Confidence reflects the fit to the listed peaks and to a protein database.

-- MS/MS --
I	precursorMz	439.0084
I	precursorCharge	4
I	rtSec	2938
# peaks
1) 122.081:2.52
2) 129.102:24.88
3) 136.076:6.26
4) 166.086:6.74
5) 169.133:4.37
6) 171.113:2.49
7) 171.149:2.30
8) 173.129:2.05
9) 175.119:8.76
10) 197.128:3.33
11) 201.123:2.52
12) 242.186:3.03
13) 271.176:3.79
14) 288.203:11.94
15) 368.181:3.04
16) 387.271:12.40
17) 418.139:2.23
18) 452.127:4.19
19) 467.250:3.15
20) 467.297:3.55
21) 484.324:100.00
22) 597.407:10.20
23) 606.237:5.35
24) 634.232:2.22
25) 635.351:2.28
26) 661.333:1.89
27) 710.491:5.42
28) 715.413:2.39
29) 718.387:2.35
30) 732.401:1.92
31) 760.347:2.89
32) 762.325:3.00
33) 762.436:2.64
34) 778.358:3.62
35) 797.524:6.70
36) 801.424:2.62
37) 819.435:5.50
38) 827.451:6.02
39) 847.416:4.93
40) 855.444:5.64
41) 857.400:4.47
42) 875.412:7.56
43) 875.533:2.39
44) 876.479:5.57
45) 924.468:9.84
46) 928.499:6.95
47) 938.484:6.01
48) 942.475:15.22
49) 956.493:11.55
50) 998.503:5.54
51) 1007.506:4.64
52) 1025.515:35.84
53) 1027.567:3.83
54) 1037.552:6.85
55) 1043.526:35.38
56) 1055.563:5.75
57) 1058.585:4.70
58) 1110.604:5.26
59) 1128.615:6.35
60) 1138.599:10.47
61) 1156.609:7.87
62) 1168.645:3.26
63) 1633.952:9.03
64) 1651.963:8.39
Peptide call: TPTRIYSHSLLPVLR (0.99)
Modified residues: none
Monoisotopic mass: 1752.0046 Da
Mass error: -0.1 ppm
Explained intensity: 65%
Cleavages seen: 10 of 14
Organism: Homo sapiens
Neutral mass: 1752.004 Da
Stretches of unproven order: P2-Y6
What each peak is:
- y(1), 175.119
- y(2), 288.203
- y(3), 387.271
- y(4), 484.324
- y(5), 597.407
- y(6), 710.491
- y(7), 797.524
- y(14), 1651.963
- b(6), 732.401
- b(7), 819.435
- b(8), 956.493
- b(9), 1043.526
- b(10), 1156.609
- b(11)++, 635.351
- y(2)-NH3, 271.176
- y(4)-NH3, 467.297
- y(14)-H2O, 1633.952
- b(7)-H2O, 801.424
- b(8)-H2O, 938.484
- b(9)-H2O, 1025.515
- b(10)-H2O, 1138.599
- a(2), 171.113
- a(8), 928.499
- a(10), 1128.615
- internal PV-CO, 169.133
- internal SL-CO, 173.129
- internal PV, 197.128
- internal SL, 201.123
- internal PTRIYS, 718.387
- Imm-Y, 136.076

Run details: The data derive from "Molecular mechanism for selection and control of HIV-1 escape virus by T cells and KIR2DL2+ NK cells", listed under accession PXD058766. The study covers Homo sapiens and Human immunodeficiency virus 1. Conditions of this sample: strain: CD4.221-C*12:02; material: B lymphoblastoid cells; treatment: HIV-1 NL4-3 PolV472A infection; genotype: virus Pol V472A mutant; time: 3 days post infection; extract: HLA class I peptides (W6/32 immunoprecipitation); fraction: odd fraction pool. Protease: none. The spectra were recorded on Q Exactive HF.